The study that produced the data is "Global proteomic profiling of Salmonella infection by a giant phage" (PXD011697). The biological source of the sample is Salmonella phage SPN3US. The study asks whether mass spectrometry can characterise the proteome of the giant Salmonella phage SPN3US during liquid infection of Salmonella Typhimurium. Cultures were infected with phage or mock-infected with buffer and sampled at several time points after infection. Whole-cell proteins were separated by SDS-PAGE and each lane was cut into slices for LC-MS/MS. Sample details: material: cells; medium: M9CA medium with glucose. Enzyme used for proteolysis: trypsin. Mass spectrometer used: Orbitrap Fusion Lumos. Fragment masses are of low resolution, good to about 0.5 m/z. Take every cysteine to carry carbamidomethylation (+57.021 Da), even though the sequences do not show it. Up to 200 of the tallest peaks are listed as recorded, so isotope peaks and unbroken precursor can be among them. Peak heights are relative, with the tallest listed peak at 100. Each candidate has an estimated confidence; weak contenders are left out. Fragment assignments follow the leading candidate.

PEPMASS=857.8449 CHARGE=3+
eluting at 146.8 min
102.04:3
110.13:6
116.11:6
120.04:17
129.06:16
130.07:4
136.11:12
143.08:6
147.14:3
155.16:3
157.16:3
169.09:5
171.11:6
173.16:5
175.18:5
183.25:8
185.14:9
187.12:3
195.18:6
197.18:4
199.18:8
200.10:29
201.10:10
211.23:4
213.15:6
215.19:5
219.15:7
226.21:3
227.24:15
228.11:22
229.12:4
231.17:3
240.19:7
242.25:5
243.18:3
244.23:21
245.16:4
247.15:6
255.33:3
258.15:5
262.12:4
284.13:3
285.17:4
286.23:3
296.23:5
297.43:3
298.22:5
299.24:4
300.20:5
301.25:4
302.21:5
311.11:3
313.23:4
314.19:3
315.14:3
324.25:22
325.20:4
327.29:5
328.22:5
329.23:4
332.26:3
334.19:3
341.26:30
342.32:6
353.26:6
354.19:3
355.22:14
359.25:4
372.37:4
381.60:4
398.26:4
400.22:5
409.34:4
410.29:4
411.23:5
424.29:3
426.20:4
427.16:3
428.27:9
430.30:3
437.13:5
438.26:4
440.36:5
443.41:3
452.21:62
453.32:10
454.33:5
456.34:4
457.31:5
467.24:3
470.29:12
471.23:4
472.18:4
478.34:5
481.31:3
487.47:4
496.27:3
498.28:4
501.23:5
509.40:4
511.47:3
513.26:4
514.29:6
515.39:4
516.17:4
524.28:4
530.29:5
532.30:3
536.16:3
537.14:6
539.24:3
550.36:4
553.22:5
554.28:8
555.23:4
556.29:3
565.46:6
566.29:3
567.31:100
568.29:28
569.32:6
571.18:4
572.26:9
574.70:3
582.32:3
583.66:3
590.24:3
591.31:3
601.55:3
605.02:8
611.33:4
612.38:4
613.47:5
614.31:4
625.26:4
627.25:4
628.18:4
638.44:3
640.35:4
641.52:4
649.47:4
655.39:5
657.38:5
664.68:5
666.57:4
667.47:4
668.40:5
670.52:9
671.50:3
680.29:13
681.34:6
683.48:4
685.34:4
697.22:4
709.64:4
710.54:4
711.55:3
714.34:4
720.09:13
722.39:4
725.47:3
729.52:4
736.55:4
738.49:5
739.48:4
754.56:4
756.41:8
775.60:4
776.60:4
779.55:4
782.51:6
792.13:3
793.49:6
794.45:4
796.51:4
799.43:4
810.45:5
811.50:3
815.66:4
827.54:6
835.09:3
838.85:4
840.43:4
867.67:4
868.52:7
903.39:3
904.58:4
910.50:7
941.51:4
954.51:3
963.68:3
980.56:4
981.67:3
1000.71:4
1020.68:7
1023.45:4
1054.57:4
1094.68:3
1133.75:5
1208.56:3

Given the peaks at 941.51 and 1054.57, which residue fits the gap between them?
Peak-to-peak difference 113.06; matches leucine or isoleucine (L/I), residue mass 113.08.

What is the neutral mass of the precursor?
Take the m/z, subtract 1.00728, multiply what remains by 3, and you get 2570.513 Da.

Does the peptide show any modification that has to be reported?
No reportable modification.

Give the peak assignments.
116.11 y1 +P, 244.23 y2 +K, 470.29 y4 +PE, 567.31 y5 +P, 680.29 y6 +L, 793.49 y7 +I, 1133.75 y10 +LNL, 228.11 b2 +NL, 341.26 b3 +L, 428.27 b4 +S, 572.26 b6 +SG, 756.41 b8 +IA, 827.54 b9 +A, 941.51 b11 +GG, 1054.57 b12 +I, 670.52 b15 2+ +TAI, 720.09 b16 2+ +V, 355.22 y3-H2O, 452.21 y4-H2O, 324.25 b3-NH3, 554.28 b6-H2O, 200.10 a2, 453.32 y4-H2O isotope, 471.23 y4 isotope, 555.23 b6-H2O isotope, 568.29 y5 isotope, 681.34 y6 isotope

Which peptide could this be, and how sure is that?
- NLLSSGIAAGGITAIVLNLILPPEKP | almost certain